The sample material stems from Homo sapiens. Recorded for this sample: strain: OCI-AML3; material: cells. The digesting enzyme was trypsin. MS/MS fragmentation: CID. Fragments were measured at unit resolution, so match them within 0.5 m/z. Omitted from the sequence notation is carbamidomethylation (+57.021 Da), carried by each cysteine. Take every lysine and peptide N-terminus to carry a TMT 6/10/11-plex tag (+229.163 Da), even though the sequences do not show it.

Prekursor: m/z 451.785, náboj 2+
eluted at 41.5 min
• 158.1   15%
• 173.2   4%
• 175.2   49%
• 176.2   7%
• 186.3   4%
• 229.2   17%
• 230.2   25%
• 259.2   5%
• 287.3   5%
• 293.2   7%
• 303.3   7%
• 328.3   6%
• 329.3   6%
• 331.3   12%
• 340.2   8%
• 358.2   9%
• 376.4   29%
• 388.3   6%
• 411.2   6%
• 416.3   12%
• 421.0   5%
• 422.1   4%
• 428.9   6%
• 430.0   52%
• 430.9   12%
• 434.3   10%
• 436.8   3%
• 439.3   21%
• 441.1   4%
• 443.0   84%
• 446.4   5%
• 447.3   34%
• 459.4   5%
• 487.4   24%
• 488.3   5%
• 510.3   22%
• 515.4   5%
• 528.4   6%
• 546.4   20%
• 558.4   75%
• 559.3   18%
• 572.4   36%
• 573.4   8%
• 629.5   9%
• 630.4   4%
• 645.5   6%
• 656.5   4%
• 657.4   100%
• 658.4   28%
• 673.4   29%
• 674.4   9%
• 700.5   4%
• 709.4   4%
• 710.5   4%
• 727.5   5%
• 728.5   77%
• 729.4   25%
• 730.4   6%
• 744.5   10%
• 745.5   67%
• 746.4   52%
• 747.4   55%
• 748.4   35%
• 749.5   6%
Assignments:
y1-NH3 158.1
y1 175.2
y2-NH3 229.2
a1 303.3
y3-NH3 328.3
b1 331.3
b2 388.3
y4 416.3
p-H2O++ 443.0
a3 459.4
b3 487.4
b3 isotope 488.3
y5 515.4
b4 558.4
b4 isotope 559.3
y6 572.4
y6 isotope 573.4
a5 629.5
b5 657.4
b5 isotope 658.4
a6 700.5
b6-H2O 710.5
b6 728.5
b6 isotope 729.4
Rank 1: TGVAVAR - confident, 98%
Molecular formula: C36[13C]4H72N11[15N]O11
Bonds covered: 6 of 6
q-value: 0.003
Protein: Nuclear pore membrane glycoprotein 210 (NUP210, Q8TEM1)
Residues: 1522-1528
Species: Homo sapiens
Order taken from the database: none